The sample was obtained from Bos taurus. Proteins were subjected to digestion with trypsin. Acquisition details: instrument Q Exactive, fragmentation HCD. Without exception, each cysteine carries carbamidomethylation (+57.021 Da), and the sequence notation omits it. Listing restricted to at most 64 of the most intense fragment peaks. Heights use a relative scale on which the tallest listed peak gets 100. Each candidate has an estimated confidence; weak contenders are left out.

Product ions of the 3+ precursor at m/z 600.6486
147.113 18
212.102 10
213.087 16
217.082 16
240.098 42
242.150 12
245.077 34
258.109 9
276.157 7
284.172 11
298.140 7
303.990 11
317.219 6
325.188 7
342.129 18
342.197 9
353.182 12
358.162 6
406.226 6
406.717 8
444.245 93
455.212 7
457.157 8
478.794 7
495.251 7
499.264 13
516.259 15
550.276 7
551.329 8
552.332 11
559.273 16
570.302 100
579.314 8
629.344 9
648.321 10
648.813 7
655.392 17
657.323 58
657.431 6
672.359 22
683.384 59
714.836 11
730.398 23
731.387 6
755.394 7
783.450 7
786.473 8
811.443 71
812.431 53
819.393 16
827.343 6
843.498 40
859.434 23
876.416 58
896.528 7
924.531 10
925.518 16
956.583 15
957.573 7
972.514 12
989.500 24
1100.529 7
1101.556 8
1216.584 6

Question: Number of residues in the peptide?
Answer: Length: 16 residues.

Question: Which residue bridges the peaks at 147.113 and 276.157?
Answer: The observed gap, 129.044, agrees with the residue mass of glutamate (E), 129.043.

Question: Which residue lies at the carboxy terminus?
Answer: Residue: lysine (K).

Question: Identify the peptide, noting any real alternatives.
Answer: NRDLAIQLGM(ox)LDPAEK - high, 99%

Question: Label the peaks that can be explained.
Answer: y(1) (147.113); DP internal (213.087); IQ internal (242.150); y(2) (276.157); PAE internal (298.140); b(6)++ (342.197); b(7)++ (406.226); y(4) (444.245); y(9)++ (495.251); b(4) (499.264); y(10)-H2O++ (550.276); y(5) (559.273); b(5) (570.302); precursor-CH4SO+++ (579.314); a(6) (655.392); y(6) (672.359); b(6) (683.384); y(7)-CH4SO (755.394); a(7) (783.450); b(7) (811.443); y(7) (819.393); y(8) (876.416); a(8) (896.528); b(8) (924.531); y(9) (989.500); y(10)-NH3 (1100.529)
Probably mixed in: EQLDPDELETITMHK, charge 3, m/z 600.29; its peaks: b(2) (258.109); y(2) (284.172); y(4) (516.259); y(5) (629.344); y(6) (730.398); b(7) (827.343); y(7) (859.434); y(9) (1101.556); y(10) (1216.584)